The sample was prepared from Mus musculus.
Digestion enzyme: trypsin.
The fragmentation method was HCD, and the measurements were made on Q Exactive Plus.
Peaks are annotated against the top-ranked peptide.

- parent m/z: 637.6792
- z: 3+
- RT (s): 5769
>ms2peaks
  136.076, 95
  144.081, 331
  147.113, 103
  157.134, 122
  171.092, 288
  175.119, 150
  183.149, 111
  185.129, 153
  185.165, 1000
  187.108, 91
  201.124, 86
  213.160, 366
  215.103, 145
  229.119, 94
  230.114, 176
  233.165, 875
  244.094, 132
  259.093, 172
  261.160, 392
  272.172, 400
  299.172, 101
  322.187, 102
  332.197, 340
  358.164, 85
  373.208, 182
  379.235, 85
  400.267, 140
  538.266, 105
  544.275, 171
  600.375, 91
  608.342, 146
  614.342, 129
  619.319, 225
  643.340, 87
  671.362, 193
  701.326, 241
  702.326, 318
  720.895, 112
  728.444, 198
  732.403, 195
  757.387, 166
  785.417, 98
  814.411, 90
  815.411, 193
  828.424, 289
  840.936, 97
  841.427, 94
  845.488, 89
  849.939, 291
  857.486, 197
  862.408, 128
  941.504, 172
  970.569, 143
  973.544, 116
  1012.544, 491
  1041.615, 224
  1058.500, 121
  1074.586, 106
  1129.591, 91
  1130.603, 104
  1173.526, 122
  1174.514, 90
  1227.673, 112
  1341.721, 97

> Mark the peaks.
175.119 -> y1 +R; 272.172 -> y2 +P; 400.267 -> y3 +K; 728.444 -> y6 +SQL; 857.486 -> y7 +E; 970.569 -> y8 +L; 1041.615 -> y9 +A; 1227.673 -> y11 +GE; 614.342 -> y11++; 1341.721 -> y12 +N; 671.362 -> y12++; 720.895 -> y13++ +V; 785.417 -> y14++ +E; 849.939 -> y15++ +E; 213.160 -> b2 +LV; 840.936 -> y15-H2O++; 841.427 -> y15-NH3++; 185.165 -> a2; 358.164 -> int VEE

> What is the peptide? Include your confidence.
LVEEVNGEALESQLKPR
How sure: 99%
Apparently also in the isolation window: FIALANVGNPEK, 2+, precursor 636.86. Ions: 147.113 -> y1; 261.160 -> b2; 332.197 -> b3; 373.208 -> y3; 544.275 -> y5; 643.340 -> y6; 757.387 -> y7; 828.424 -> y8; 941.504 -> y9; 1012.544 -> y10